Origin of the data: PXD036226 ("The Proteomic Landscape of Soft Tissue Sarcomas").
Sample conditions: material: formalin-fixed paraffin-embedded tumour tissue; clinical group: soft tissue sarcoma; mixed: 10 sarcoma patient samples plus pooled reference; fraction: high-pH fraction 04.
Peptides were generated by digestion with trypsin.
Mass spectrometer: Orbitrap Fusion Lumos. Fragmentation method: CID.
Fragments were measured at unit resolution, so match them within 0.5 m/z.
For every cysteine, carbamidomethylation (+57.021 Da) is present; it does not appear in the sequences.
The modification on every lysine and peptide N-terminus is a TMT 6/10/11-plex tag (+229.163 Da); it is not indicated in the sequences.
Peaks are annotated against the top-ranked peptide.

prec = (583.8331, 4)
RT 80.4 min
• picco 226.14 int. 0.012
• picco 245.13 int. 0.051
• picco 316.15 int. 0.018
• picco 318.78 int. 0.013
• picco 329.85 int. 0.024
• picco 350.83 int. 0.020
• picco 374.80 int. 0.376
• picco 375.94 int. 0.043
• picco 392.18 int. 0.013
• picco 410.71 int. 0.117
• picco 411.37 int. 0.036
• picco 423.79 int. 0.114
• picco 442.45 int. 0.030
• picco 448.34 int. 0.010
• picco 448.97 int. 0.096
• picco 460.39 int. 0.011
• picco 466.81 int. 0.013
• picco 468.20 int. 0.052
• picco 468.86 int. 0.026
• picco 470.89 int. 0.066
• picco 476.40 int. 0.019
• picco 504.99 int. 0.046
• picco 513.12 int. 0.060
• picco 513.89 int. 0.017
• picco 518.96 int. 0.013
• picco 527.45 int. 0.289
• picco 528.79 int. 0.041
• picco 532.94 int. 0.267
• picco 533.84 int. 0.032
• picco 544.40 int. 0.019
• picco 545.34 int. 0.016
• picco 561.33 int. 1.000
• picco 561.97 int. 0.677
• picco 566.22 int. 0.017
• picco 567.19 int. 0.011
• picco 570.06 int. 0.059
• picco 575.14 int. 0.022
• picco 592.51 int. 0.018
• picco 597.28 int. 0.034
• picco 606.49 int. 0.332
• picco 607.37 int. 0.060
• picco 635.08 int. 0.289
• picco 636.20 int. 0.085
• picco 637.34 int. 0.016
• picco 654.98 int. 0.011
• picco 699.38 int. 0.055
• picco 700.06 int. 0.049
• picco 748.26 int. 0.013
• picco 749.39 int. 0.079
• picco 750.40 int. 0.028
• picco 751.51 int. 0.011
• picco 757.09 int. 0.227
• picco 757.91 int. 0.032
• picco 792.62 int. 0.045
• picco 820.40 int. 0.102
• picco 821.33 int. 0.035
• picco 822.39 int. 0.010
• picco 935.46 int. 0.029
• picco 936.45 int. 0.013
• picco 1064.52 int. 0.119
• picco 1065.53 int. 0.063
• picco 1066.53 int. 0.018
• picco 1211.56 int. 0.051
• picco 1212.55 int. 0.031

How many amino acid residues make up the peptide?
Number of residues: 16.

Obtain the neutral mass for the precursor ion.
2331.303 Da; that is (m/z − 1.00728) times 4.

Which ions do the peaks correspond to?
y4(2+) at 350.83 | y6(2+) +PV at 448.97 | y8(2+) +PQ at 561.33 | y8(3+) at 374.80 | y9(2+) +F at 635.08 | y9(3+) at 423.79 | y10(2+) +E at 699.38 | y11(2+) +D at 757.09 | y12(2+) +A at 792.62 | b4 at 749.39 | b5 +A at 820.40 | b5(2+) at 410.71 | b6 +D at 935.46 | b7 +E at 1064.52 | b7(2+) at 532.94 | b8 +F at 1211.56 | b8(2+) at 606.49 | b8-18(2+) at 597.28 | b4 iso1 at 750.40 | b5 iso1 at 821.33 | b6 iso1 at 936.45 | b7 iso1 at 1065.53 | b8 iso1 at 1212.55

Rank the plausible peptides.
FVCLADEFPQPVRPAK (0.99)